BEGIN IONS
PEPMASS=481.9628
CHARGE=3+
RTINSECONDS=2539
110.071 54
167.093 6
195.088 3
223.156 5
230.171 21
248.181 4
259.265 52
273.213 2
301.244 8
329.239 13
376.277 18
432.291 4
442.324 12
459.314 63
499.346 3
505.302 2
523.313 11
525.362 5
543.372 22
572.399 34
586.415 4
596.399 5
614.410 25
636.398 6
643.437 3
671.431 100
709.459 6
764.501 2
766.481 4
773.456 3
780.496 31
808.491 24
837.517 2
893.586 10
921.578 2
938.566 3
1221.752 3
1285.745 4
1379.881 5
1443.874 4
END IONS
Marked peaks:
y1 +K(tmt) 376.277
y2 +M(ox) 523.313
y3 +I 636.398
y4 +H 773.456
b1 +(tmt)-V 329.239
b2 +L 442.324
b3 +T 543.372
b4 +A 614.410
b5 +G 671.431
b6 +H 808.491
b7 +I 921.578
y2-CH4SO 459.314
y2-H2O 505.302
y3-CH4SO 572.399
y4-CH4SO 709.459
y5-CH4SO 766.481
y6-CH4SO 837.517
y7-CH4SO 938.566
b3-H2O 525.362
b4-H2O 596.399
a1 301.244
a4 586.415
a5 643.437
a6 780.496
a7 893.586
p 1443.874
internal-GH-CO 167.093
internal-GH 195.088
H immonium 110.071
intact tag 230.171
Match: (tmt)-VLTAGHIM(ox)K(tmt)
Conf.: 99%
Mods: a TMT 6/10/11-plex tag on the N-terminus, oxidation on M8 and a TMT 6/10/11-plex tag on K9
Calculated monoisotopic mass: 1442.8685 Da
Error: -1.3 ppm
Matched intensity: 86%
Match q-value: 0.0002
Precursor neutral mass: 1442.867 Da
Order not fixed by the main ion series: none

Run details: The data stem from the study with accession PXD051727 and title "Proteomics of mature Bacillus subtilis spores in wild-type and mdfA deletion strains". Sample origin: Bacillus subtilis PY79. Sample conditions: strain: PY79; material: mature spores; extract: high pH reversed-phase peptide fraction; fraction: 7. Peptides were generated by digestion with trypsin. Mass spectrometer used: Orbitrap Fusion.